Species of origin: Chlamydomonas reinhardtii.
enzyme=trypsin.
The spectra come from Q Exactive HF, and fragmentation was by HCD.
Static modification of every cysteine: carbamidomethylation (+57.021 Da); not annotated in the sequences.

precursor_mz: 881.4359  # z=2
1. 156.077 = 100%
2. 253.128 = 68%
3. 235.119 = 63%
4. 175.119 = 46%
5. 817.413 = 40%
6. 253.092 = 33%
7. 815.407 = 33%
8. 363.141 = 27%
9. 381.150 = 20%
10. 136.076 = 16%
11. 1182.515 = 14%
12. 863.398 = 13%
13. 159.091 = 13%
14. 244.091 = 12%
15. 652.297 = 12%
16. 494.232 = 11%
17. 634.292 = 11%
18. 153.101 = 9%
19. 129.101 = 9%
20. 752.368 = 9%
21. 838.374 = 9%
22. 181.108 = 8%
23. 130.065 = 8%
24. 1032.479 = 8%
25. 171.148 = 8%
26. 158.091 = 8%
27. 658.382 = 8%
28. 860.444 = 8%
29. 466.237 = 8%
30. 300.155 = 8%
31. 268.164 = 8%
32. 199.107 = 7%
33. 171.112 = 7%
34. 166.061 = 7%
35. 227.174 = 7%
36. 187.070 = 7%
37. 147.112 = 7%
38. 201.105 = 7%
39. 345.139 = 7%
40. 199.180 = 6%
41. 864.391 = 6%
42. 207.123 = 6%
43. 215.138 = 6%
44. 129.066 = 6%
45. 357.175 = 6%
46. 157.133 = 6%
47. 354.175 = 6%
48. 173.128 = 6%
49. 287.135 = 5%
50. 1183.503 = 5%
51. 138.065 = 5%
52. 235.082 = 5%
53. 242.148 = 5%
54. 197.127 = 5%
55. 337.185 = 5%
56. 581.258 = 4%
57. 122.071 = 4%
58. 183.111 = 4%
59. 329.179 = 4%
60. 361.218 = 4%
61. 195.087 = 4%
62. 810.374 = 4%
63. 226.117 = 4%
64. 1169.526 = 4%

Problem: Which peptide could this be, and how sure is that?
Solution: HDQLSAWTAGDIITPH
P(correct): 0.99
Other contenders: none in contention

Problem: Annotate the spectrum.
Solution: 129.066 -> int(AG) | 138.065 -> y1-H2O | 156.077 -> y1 | 159.091 -> imm. W | 171.112 -> int(TP-CO) | 197.127 -> int(IT-H2O) | 199.107 -> int(TP) | 199.180 -> int(II-CO) | 215.138 -> int(IT) | 227.174 -> int(II) | 235.082 -> b2-H2O | 235.119 -> y2-H2O | 242.148 -> int(QL) | 244.091 -> int(DQ) | 253.092 -> b2 | 253.128 -> y2 | 329.179 -> int(QLS) | 345.139 -> int(TAGD) | 354.175 -> y3 | 357.175 -> int(DQL) | 363.141 -> b3-H2O | 381.150 -> b3 | 466.237 -> a4 | 494.232 -> b4 | 581.258 -> b5 | 634.292 -> b6-H2O | 652.297 -> b6 | 838.374 -> b7 | 1182.515 -> b11

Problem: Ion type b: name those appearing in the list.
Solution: b2, b3, b4, b5, b6, b7 and b11.

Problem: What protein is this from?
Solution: Dynein alpha chain, flagellar outer arm (ODA11, Q39610), residues 4332 to 4347 (not unique: other genes encoding it, 1).

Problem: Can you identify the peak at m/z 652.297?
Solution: What appears at m/z 652.297 is b6, namely the first 6 residues (HDQLSA), charge 1+.